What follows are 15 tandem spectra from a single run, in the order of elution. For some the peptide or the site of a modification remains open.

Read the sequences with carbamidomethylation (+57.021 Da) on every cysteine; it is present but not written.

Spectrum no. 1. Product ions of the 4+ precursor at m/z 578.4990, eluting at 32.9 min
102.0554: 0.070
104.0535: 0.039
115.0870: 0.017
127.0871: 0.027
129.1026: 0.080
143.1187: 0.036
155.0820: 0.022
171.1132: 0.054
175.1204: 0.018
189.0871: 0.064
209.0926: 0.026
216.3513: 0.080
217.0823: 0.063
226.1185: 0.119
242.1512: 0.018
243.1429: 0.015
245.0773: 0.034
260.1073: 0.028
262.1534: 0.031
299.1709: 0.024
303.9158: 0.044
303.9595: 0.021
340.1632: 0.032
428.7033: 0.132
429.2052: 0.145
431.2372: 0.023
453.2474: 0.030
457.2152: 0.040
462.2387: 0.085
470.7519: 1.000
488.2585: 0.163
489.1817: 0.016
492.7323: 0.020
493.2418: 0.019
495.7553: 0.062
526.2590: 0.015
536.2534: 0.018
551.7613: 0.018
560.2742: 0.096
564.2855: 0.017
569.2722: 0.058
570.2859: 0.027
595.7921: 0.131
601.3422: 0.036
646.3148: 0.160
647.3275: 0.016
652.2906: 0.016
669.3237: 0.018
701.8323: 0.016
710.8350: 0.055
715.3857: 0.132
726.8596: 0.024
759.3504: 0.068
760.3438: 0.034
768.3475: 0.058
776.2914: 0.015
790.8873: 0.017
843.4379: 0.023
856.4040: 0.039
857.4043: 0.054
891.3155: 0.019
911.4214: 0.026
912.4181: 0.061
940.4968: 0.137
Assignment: MQNDSAEN[Deamidated]ETAEGEEKRESR
ID confidence: fairly confident, 95%
Lower-ranked matches: none close
Precursor mass error: +0.1 ppm; Matched intensity: 22%
Identified fragments:
- immonium E, 102.0554
- immonium M, 104.0535
- y1, 175.1204
- b2, 260.1073
- y2, 262.1534
- b4, 489.1817
- y8(2+), 495.7553
- y9-NH3(2+), 551.7613
- y9(2+), 560.2742
- y10(2+), 595.7921
- y11(2+), 646.3148
- y12-H2O(2+), 701.8323
- y12(2+), 710.8350
- y13-H2O(2+), 759.3504
- y13(2+), 768.3475
- b7, 776.2914
- b8, 891.3155

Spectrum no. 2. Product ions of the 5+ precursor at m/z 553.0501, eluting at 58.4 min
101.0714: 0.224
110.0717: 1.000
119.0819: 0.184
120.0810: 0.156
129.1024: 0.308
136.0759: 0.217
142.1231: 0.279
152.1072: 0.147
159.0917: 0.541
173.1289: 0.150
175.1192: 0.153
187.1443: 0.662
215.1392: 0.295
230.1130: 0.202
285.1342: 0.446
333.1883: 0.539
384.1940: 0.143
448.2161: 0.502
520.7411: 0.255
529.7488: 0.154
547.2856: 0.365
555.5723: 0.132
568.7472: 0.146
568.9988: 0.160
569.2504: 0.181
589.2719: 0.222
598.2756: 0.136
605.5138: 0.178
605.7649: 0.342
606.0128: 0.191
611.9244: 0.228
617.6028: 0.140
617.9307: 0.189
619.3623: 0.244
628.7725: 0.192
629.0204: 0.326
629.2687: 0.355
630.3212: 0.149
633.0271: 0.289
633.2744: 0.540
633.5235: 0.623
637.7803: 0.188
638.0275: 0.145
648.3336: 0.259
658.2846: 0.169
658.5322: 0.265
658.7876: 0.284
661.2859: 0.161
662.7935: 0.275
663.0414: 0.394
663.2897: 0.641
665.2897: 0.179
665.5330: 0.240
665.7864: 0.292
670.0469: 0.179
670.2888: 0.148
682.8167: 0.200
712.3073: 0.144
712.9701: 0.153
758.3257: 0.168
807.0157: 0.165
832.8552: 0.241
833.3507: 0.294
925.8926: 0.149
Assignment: no reliable match

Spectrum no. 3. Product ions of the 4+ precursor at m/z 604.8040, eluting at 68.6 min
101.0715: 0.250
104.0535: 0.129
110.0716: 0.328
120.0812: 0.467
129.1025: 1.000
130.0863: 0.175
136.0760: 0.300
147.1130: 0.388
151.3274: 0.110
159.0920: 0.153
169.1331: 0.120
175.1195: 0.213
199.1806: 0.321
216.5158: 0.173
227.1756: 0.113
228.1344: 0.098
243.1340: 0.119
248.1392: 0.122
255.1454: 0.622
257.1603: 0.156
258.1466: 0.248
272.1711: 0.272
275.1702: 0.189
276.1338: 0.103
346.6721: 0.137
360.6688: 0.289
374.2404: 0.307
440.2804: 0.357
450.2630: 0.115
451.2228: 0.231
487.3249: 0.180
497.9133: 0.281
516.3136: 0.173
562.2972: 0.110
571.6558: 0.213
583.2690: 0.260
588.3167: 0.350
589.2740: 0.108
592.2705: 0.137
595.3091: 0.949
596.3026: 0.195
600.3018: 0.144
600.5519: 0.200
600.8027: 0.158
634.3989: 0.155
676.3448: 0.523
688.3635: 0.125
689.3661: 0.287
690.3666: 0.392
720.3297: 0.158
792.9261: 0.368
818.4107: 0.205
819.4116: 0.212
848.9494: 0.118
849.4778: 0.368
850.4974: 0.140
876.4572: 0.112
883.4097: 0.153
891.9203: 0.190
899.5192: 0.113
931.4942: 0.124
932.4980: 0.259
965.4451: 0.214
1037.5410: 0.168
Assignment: QT[Dehydrated]LEEHYGDKPVGMGGTFIVQK
ID confidence: doubtful, 35%
Lower-ranked matches: QTLE[Dehydrated]EHYGDKPVGMGGTFIVQK [doubtful, 20%]; QTLEE[Dehydrated]HYGDKPVGMGGTFIVQK [doubtful, 20%]; QTLEEHYGD[Dehydrated]KPVGMGGTFIVQK [doubtful, 5%]
Identified fragments for the leading candidate:
- a1, 101.0715
- immonium M, 104.0535
- immonium H, 110.0716
- immonium F, 120.0812
- y1-H2O, 129.1025
- y1-NH3, 130.0863
- immonium Y, 136.0760
- y1, 147.1130
- y2-H2O, 257.1603
- y2-NH3, 258.1466
- y2, 275.1702
- b6(2+), 360.6688
- y3, 374.2404
- y4, 487.3249
- b5, 583.2690
- b10(2+), 592.2705
- precursor-H2O(4+), 600.3018
- precursor-NH3(4+), 600.5519
- precursor-NH3(4+) isotope, 600.8027
- y5, 634.3989
- b6, 720.3297
- y16(2+), 848.9494
- y8, 849.4778
- b7, 883.4097
- b17(2+), 891.9203
- b18(2+), 965.4451
- y10, 1037.5410

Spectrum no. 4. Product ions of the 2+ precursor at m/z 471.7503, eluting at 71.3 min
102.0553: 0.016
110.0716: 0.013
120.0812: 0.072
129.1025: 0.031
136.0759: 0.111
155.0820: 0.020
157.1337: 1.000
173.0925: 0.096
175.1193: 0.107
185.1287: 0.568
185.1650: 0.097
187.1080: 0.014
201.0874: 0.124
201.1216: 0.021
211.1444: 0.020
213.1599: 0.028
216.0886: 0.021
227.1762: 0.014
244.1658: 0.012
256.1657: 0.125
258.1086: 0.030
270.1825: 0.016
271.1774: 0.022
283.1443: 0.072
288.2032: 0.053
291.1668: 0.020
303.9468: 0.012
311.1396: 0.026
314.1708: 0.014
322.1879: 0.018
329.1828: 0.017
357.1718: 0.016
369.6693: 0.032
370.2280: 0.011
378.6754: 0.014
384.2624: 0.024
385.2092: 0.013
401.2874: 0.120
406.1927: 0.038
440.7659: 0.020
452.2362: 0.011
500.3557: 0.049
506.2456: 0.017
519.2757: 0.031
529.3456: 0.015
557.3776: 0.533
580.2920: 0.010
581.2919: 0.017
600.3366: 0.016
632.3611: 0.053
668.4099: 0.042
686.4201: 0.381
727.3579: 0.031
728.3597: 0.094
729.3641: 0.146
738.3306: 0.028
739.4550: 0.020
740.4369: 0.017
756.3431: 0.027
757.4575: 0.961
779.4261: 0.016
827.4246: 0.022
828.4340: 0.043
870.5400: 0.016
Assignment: YFILN[Deamidated]GSK
ID confidence: leaning, 75%
Lower-ranked matches: none close
Identified fragments:
- immonium F, 120.0812
- y1-H2O, 129.1025
- immonium Y, 136.0759
- a2, 283.1443
- y3, 291.1668
- b2, 311.1396
- y4, 406.1927
- y5, 519.2757
- y6, 632.3611
- y7, 779.4261

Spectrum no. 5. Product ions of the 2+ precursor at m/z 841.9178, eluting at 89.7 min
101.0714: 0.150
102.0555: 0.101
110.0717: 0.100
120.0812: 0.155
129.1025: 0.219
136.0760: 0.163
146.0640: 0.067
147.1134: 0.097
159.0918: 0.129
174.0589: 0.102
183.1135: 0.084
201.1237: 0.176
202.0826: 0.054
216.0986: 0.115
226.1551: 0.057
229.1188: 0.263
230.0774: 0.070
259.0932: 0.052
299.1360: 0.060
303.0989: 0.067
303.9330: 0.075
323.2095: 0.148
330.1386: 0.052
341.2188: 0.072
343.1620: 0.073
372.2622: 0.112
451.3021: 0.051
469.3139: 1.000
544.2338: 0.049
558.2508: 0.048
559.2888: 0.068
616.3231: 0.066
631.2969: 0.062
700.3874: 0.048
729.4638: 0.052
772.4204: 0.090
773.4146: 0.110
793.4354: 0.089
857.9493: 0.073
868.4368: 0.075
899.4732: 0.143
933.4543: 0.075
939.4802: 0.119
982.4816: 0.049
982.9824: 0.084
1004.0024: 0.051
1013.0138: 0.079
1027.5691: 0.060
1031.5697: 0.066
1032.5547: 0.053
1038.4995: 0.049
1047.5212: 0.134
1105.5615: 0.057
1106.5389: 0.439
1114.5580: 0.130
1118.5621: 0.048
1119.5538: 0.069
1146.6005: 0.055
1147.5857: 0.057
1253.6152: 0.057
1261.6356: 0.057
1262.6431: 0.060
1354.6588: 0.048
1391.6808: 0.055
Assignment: LSQTFPN[Deamidated]ADFAEITK
ID confidence: leaning, 80%
Lower-ranked matches: none close
Identified fragments:
- immonium Q, 101.0714
- immonium E, 102.0555
- immonium F, 120.0812
- y1-H2O, 129.1025
- y1, 147.1134
- b2-H2O, 183.1135
- b2, 201.1237
- b5-H2O, 559.2888
- y10, 1106.5389
- y11, 1253.6152
- y12, 1354.6588

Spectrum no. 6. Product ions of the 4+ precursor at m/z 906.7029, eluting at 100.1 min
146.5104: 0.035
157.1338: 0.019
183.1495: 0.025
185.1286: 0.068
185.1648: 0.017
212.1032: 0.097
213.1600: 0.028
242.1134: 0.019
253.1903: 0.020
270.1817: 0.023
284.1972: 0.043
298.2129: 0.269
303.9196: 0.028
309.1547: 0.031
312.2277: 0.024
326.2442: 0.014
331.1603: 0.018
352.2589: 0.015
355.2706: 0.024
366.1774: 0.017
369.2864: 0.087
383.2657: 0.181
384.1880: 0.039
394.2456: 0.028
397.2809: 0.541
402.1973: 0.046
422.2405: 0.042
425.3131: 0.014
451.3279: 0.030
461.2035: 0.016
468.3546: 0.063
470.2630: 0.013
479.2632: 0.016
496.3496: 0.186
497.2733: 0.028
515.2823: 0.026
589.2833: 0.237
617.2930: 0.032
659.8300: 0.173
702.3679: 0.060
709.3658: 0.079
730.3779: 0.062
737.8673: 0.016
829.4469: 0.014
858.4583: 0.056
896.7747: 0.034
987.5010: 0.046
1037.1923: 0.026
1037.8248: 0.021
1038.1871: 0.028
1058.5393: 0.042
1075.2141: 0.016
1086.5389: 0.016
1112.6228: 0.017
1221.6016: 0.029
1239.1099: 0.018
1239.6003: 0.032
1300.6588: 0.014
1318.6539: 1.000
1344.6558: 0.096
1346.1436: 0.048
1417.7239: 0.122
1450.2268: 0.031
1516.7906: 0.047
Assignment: STAAALPNPIPNPEICYNKLFINNEWHDAVSK
ID confidence: tentative, 60%
Lower-ranked matches: none close
Identified fragments:
- b3-H2O, 242.1134
- b4, 331.1603
- b5-H2O, 384.1880
- b5, 402.1973
- int(LPNP), 422.2405
- b6-H2O, 497.2733
- b6, 515.2823
- b8-NH3, 709.3658
- y22(3+), 896.7747
- y26(3+), 1037.1923
- y20(2+), 1239.1099
- b24-NH3(2+), 1318.6539
- y22(2+), 1344.6558

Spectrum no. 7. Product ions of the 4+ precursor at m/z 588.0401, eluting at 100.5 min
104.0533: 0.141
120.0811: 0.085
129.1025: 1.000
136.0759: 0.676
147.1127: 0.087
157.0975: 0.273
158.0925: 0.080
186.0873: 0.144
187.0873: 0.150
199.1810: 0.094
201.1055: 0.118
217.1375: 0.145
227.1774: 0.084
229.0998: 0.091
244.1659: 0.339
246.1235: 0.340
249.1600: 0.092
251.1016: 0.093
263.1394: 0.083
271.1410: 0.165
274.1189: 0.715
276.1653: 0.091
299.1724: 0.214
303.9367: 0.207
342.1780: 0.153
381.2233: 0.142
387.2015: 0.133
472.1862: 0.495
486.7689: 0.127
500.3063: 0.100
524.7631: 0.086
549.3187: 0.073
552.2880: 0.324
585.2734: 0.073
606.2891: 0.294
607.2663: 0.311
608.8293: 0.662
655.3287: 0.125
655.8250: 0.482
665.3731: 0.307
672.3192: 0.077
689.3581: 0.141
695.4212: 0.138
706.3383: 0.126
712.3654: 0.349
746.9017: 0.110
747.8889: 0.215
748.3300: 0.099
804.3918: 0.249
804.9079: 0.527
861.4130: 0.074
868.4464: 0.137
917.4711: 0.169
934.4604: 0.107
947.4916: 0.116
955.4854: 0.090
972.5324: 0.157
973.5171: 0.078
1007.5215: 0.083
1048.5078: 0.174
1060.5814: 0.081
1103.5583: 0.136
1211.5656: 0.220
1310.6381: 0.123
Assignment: unidentified

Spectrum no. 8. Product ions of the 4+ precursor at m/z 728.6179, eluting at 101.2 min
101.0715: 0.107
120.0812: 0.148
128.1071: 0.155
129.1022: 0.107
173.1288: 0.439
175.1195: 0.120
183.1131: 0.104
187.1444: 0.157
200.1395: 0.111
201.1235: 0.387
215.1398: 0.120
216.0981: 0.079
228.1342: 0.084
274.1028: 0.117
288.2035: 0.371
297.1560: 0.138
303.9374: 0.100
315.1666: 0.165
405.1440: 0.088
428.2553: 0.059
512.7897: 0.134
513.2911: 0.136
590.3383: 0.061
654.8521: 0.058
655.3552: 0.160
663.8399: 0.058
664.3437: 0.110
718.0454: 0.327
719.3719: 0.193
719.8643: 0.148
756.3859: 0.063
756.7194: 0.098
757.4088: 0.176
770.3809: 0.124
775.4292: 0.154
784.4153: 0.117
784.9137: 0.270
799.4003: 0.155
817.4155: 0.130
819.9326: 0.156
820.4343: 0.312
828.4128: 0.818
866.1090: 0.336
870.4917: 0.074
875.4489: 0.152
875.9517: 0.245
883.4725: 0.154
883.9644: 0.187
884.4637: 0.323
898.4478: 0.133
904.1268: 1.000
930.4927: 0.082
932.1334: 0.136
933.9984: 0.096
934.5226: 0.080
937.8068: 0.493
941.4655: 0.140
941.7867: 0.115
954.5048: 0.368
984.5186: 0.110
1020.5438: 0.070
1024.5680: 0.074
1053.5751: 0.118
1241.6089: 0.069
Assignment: VTNLSEDTRETDLQELFRPFGSISR selected as M+1
ID confidence: doubtful, 20%
Lower-ranked matches: VTNLSEDTR[Deamidated]ETDLQELFRPFGSISR [doubtful, 10%]; VTNLSEDTRETDLQ[Deamidated]ELFRPFGSISR [doubtful, 10%]
Identified fragments for the leading candidate:
- immonium Q, 101.0715
- immonium F, 120.0812
- a2, 173.1288
- y1, 175.1195
- b2-H2O, 183.1131
- int(NL-CO), 200.1395
- b2, 201.1235
- int(TN), 216.0981
- int(NL), 228.1342
- b3-H2O, 297.1560
- b3, 315.1666
- b4, 428.2553
- y10(2+), 590.3383
- y11(2+), 654.8521
- y11(2+) isotope, 655.3552
- y18(3+), 718.0454
- y19(3+), 756.3859
- y19(3+) isotope, 756.7194
- y13(2+), 775.4292
- y20(3+), 799.4003
- y21(3+), 828.4128
- y22(3+), 866.1090
- y15(2+), 883.4725
- y23(3+), 904.1268
- y24(3+), 937.8068

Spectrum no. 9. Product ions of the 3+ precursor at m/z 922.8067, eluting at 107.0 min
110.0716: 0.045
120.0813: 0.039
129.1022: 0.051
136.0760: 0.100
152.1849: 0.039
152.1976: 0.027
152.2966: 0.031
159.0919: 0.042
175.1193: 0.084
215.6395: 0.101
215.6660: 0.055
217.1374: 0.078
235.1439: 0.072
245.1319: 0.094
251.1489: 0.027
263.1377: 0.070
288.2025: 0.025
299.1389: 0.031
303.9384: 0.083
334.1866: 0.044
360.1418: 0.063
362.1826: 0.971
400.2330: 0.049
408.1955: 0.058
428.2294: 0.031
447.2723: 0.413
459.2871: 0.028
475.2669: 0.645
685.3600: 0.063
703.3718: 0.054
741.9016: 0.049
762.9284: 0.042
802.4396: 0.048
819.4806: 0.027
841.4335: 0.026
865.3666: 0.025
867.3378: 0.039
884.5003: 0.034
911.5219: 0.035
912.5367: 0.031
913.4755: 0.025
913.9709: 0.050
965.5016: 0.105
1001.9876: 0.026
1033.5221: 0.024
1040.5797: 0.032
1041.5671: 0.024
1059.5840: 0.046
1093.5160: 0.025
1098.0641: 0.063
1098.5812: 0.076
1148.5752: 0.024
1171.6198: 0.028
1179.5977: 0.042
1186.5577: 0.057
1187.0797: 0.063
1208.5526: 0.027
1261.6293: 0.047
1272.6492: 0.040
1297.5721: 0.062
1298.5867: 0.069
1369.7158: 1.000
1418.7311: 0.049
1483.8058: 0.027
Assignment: MLYYGENQELGPEEIAEKLVLAQK selected as M+1
ID confidence: tentative, 50%
Lower-ranked matches: MLYYGEN[Deamidated]QELGPEEIAEKLVLAQK [doubtful, 10%]
Identified fragments for the leading candidate:
- y1-H2O, 129.1022
- immonium Y, 136.0760
- a2, 217.1374
- b2, 245.1319
- b3, 408.1955
- y4, 459.2871
- y14(2+), 762.9284
- y15(2+), 819.4806
- y20(2+), 1098.0641
- y21(2+), 1179.5977
- b11, 1298.5867

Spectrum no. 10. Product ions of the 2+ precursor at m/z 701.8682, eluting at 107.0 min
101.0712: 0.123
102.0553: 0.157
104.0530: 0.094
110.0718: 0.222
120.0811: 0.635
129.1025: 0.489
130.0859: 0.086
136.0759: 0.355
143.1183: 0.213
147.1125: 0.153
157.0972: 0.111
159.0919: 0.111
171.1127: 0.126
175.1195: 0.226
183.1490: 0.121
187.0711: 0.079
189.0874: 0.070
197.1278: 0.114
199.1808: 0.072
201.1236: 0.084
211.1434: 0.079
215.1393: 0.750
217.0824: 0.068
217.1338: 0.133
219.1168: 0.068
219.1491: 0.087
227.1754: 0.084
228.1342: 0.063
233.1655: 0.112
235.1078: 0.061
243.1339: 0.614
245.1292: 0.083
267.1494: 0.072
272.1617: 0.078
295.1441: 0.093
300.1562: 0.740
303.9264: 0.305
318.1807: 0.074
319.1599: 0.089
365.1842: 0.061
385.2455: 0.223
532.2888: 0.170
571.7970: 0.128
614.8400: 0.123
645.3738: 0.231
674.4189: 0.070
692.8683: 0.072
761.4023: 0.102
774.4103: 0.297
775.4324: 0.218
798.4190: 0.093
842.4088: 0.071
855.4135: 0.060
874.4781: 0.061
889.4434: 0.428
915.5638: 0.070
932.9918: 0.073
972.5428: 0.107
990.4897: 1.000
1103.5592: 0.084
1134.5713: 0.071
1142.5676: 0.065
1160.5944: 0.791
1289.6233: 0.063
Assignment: LEGLTDEIN[Ammonia-loss]FLR
ID confidence: leaning, 70%
Lower-ranked matches: none close
Identified fragments:
- immonium E, 102.0553
- immonium F, 120.0811
- int(GL-CO), 143.1183
- int(GL), 171.1127
- y1, 175.1195
- int(EG), 187.0711
- int(TD-CO), 189.0874
- a2, 215.1393
- int(TD), 217.0824
- b2, 243.1339
- a3, 272.1617
- b3, 300.1562
- y4, 532.2888
- y10-H2O(2+), 571.7970
- y5, 645.3738
- precursor-H2O(2+), 692.8683
- y6, 774.4103
- y7, 889.4434
- y8, 990.4897
- y9, 1103.5592
- y10, 1160.5944
- y11, 1289.6233

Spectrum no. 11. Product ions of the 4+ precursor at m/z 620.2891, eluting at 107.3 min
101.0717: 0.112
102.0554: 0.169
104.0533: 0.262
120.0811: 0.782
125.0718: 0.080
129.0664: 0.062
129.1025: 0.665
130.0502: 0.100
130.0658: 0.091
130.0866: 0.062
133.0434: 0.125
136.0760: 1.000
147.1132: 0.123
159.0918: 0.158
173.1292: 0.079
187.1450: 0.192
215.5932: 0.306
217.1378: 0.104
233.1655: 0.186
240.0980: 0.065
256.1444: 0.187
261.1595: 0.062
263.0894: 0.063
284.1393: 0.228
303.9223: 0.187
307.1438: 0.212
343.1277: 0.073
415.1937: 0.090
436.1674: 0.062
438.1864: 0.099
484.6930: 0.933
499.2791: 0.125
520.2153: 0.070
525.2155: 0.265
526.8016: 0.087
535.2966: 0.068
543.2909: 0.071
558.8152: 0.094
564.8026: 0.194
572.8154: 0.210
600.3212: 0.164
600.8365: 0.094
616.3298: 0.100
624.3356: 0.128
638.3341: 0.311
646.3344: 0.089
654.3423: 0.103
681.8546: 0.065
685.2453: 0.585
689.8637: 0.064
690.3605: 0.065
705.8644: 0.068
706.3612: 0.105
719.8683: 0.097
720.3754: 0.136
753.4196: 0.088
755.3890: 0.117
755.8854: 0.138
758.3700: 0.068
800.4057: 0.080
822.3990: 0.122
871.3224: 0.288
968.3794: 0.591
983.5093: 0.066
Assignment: REEKPLLMMFYAPWCSMCK selected as M+1
ID confidence: confident, 99%
Lower-ranked matches: none close
Matched intensity: 71%
Identified fragments:
- immonium E, 102.0554
- immonium M, 104.0533
- immonium F, 120.0811
- y1-H2O, 129.1025
- y1-NH3, 130.0866
- immonium C(cam), 133.0434
- immonium Y, 136.0760
- y1, 147.1132
- immonium W, 159.0918
- int(PW-CO), 256.1444
- int(MM), 263.0894
- int(PW), 284.1393
- y2, 307.1438
- y5(2+), 343.1277
- b3, 415.1937
- y6(2+), 436.1674
- y3, 438.1864
- y7(2+), 484.6930
- b8(2+), 499.2791
- y8(2+), 520.2153
- y4, 525.2155
- b4, 543.2909
- b9(2+), 564.8026
- b10(2+), 638.3341
- y5, 685.2453
- b11(2+), 719.8683
- b11(2+) isotope, 720.3754
- b6, 753.4196
- b12(2+), 755.3890
- b12(2+) isotope, 755.8854
- y6, 871.3224
- y7, 968.3794

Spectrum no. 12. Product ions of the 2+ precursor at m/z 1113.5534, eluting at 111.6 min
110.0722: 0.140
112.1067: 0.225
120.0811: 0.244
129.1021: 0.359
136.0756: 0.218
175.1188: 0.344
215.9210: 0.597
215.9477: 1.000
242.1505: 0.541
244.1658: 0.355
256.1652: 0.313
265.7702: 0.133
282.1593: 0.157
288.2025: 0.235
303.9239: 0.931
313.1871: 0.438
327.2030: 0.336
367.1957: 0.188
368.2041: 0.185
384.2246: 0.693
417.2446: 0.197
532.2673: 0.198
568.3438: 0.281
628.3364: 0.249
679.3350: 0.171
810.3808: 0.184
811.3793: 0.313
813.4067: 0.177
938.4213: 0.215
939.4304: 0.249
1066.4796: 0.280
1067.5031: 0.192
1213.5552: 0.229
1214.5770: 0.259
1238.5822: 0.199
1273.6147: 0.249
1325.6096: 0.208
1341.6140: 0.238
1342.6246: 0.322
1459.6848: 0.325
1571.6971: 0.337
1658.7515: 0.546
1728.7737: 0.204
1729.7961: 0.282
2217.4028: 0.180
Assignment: LQAALASTQ[Deamidated]QFQQMFDELR
ID confidence: tentative, 60%
Lower-ranked matches: LQAALASTQQ[Deamidated]FQQMFDELR [doubtful, 35%]
Identified fragments for the leading candidate:
- immonium F, 120.0811
- y1, 175.1188
- b2, 242.1505
- int(AAL), 256.1652
- y2, 288.2025
- b3, 313.1871
- int(AALA), 327.2030
- b4-NH3, 367.1957
- b4, 384.2246
- y3, 417.2446
- y4, 532.2673
- b6, 568.3438
- y5, 679.3350
- y6, 810.3808
- y7, 938.4213
- y7 isotope, 939.4304
- y8, 1066.4796
- y9, 1213.5552
- y10, 1341.6140
- y10 isotope, 1342.6246
- y12, 1571.6971
- y13, 1658.7515
- y14, 1729.7961

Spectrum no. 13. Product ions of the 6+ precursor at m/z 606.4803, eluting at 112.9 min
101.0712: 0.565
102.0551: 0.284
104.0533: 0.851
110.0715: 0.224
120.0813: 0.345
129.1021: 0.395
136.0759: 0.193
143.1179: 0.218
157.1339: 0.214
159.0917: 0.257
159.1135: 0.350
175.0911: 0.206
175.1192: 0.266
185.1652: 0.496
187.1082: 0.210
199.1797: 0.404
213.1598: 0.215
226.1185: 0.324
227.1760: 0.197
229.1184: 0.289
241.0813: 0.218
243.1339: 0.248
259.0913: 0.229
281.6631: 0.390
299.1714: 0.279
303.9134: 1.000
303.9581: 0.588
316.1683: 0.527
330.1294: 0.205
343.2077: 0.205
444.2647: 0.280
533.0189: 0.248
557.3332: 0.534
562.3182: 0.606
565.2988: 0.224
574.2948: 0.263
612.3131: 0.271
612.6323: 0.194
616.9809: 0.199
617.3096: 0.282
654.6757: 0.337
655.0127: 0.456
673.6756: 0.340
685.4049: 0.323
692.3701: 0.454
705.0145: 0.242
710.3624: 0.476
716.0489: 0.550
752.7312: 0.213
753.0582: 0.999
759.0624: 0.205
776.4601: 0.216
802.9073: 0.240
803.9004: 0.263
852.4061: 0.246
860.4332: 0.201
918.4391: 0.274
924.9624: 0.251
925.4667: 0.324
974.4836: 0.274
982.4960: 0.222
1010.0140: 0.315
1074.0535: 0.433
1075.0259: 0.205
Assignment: KMALIQMGSVEEAVQALIELHNHDLGEN[Deamidated]HHLR
ID confidence: leaning, 65%
Lower-ranked matches: KMALIQMGSVEEAVQALIELHN[Deamidated]HDLGENHHLR [doubtful, 20%]
Identified fragments for the leading candidate:
- immonium Q, 101.0712
- immonium E, 102.0551
- immonium M, 104.0533
- immonium H, 110.0715
- y1, 175.1192
- y4(2+), 281.6631
- int(AVQ), 299.1714
- int(MAL), 316.1683
- int(EEA), 330.1294
- b6(2+), 343.2077
- b4, 444.2647
- y4, 562.3182
- y15(3+), 612.3131
- y17(3+), 673.6756
- b6, 685.4049
- y14-H2O(2+), 852.4061
- y16(2+), 974.4836
- y17(2+), 1010.0140
- y18(2+), 1074.0535

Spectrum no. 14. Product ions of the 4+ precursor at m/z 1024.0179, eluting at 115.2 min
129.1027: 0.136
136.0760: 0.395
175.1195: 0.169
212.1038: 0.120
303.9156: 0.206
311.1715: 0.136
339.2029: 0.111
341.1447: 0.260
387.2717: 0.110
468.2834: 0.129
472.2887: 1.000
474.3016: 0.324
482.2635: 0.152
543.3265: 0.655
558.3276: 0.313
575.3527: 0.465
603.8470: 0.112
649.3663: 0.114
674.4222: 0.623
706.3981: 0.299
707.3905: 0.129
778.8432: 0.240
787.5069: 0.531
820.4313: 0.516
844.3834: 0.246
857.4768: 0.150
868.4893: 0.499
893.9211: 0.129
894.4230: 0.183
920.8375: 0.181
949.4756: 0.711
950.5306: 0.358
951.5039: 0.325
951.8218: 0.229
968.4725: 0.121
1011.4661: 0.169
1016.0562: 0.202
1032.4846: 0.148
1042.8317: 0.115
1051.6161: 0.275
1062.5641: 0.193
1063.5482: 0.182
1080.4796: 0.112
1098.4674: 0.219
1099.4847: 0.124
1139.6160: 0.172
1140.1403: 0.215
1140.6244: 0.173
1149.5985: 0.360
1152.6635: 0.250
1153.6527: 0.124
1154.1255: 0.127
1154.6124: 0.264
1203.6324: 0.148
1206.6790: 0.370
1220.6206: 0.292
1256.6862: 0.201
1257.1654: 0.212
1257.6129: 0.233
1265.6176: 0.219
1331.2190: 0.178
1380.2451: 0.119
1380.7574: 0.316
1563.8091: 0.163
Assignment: W[Dioxidation]LHGNEELSPESYLVFEPLKEPGEGATTYLVTSVLR
ID confidence: doubtful, 35%
Lower-ranked matches: none close
Identified fragments:
- immonium Y, 136.0760
- y1, 175.1195
- int(PGEG), 341.1447
- y3, 387.2717
- int(EPLK), 468.2834
- y4, 474.3016
- y5-NH3, 558.3276
- y5, 575.3527
- y11-NH3(2+), 603.8470
- y6, 674.4222
- b13-H2O(2+), 778.8432
- y7, 787.5069
- b14(2+), 844.3834
- b15(2+), 893.9211
- b15(2+) isotope, 894.4230
- b8, 1011.4661
- y19(2+), 1016.0562
- y9, 1051.6161
- b18(2+), 1080.4796
- b9, 1098.4674
- y10, 1152.6635
- y21(2+), 1154.1255
- y22(2+), 1203.6324
- y11-NH3, 1206.6790
- b21(2+), 1265.6176
- y15, 1563.8091

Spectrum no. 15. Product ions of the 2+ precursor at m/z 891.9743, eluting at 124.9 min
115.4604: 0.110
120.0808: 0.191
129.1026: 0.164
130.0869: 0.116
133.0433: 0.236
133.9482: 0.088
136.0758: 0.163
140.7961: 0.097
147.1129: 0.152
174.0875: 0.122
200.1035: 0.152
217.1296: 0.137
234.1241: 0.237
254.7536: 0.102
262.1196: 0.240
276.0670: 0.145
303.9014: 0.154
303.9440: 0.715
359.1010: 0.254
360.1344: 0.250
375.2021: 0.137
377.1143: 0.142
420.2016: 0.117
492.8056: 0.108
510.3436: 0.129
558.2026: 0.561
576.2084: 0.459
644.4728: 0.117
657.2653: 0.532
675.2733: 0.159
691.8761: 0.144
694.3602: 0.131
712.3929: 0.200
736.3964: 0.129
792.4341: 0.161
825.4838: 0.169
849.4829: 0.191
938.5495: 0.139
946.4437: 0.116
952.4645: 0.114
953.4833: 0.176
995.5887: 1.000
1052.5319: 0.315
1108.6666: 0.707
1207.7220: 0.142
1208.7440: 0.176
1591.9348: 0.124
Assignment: [Carbamyl]-GVCDTVLGLLDSHLIK
ID confidence: fairly confident, 85%
Lower-ranked matches: none close
Precursor mass error: -0.3 ppm; Matched intensity: 57%
Identified fragments:
- y1-H2O, 129.1026
- y1-NH3, 130.0869
- immonium C(cam), 133.0433
- y1, 147.1129
- b2, 200.1035
- int(CD), 276.0670
- int(CDT-H2O), 359.1010
- b3, 360.1344
- int(CDT), 377.1143
- y4, 510.3436
- b5-H2O, 558.2026
- b5, 576.2084
- b6-H2O, 657.2653
- b6, 675.2733
- y6, 712.3929
- y14(2+), 792.4341
- y7, 825.4838
- y8, 938.5495
- y9, 995.5887
- y10, 1108.6666
- y11, 1207.7220

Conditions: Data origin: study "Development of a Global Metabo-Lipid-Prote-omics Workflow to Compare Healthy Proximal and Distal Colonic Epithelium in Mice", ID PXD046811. Organism: Mus musculus. Sample details: genotype: wild type; health: healthy. The proteins had been digested by trypsin. Spectra were acquired by HCD fragmentation; the instrument was Q Exactive HF-X.